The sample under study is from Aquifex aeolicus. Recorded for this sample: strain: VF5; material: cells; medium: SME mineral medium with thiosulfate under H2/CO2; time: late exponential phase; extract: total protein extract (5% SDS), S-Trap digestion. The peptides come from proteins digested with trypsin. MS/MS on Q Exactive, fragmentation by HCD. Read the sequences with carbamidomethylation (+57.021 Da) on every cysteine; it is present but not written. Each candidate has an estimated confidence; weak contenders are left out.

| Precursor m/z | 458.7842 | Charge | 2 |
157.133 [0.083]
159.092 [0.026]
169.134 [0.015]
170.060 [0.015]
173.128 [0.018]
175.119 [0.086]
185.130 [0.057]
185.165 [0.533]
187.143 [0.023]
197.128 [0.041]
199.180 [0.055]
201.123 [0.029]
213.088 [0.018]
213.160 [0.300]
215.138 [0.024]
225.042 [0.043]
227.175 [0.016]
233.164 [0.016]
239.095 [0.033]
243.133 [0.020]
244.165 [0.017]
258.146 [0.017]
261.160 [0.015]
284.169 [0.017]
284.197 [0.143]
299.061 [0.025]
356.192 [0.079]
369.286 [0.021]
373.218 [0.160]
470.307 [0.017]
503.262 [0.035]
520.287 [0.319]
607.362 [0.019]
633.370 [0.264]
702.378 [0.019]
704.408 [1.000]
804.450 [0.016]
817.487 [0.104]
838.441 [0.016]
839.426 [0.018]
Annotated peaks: 704.408 is y6, 185.165 is a2, 520.287 is y4, 213.160 is b2, 633.370 is y5, 373.218 is y3, 284.197 is b3, 817.487 is y7, 175.119 is y1, 157.133 is internal LA-CO, 356.192 is y3-NH3, 185.130 is internal LA, 503.262 is y4-NH3, 233.164 is internal IF-CO, 261.160 is internal IF
Plausible peptides: {"VLAIFPTR": "99%"}
Formula: C44H73N11O10; Theoretical neutral mass: 915.5542 Da; Mass error: -0.4 ppm; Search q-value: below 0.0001; Taxon: Aquifex aeolicus; Precursor neutral mass: 915.554 Da; Residues whose order the peaks leave open: P6-T7